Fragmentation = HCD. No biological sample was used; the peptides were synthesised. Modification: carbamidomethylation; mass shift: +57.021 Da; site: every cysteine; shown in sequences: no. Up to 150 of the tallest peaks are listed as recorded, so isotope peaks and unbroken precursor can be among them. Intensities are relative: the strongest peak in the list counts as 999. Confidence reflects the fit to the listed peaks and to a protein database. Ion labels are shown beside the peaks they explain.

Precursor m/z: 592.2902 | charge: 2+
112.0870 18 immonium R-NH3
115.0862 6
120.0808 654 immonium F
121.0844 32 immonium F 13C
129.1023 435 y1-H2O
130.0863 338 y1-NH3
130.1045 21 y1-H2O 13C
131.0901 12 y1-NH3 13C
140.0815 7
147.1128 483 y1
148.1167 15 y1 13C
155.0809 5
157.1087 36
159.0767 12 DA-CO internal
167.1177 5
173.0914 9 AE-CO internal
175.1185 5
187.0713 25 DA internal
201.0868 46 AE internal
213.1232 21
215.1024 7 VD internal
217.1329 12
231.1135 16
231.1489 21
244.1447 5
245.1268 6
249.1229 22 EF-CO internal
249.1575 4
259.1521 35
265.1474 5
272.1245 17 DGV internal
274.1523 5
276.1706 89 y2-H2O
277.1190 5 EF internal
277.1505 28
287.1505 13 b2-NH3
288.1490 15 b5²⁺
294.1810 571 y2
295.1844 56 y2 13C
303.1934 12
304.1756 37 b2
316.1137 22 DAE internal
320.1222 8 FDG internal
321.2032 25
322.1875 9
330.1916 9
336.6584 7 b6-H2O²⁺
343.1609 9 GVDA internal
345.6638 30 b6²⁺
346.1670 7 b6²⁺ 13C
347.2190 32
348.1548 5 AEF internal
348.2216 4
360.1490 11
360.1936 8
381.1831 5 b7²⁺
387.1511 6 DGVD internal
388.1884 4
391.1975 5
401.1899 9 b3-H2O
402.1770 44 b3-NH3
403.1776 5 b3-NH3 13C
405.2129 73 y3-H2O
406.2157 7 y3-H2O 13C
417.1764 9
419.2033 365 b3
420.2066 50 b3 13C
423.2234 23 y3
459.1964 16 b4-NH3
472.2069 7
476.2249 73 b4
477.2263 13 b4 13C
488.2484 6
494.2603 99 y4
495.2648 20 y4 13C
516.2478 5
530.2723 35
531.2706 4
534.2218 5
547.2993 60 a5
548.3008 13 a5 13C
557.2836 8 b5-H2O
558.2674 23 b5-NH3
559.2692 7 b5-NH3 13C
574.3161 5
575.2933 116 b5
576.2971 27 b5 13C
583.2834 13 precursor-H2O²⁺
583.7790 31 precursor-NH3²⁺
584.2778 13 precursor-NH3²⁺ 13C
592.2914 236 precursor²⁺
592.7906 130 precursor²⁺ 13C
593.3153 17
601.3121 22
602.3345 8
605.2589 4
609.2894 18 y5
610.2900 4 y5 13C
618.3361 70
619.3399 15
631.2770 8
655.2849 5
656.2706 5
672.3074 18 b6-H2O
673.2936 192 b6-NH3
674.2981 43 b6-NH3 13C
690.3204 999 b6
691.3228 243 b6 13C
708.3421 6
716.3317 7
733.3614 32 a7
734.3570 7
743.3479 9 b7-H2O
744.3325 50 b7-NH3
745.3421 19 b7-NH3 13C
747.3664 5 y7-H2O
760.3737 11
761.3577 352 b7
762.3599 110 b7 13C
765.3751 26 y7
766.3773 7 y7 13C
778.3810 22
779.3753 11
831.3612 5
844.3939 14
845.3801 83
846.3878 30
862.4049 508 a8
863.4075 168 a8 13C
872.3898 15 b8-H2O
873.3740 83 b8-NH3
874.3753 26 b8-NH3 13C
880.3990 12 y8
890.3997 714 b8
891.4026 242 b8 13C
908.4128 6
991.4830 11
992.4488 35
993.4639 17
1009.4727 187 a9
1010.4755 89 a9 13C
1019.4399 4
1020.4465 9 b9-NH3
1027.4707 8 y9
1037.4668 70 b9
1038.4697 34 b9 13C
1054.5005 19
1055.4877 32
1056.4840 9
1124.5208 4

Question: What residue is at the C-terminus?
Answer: Lysine, written K.

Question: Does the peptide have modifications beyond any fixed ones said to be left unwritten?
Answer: No.

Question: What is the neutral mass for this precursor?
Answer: 1182.566 Da, obtained as 2 × (m/z − 1.00728).

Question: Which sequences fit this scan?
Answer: RFDGVDAEFK
Assignment confidence: 0.99
Alternative assignments: nothing close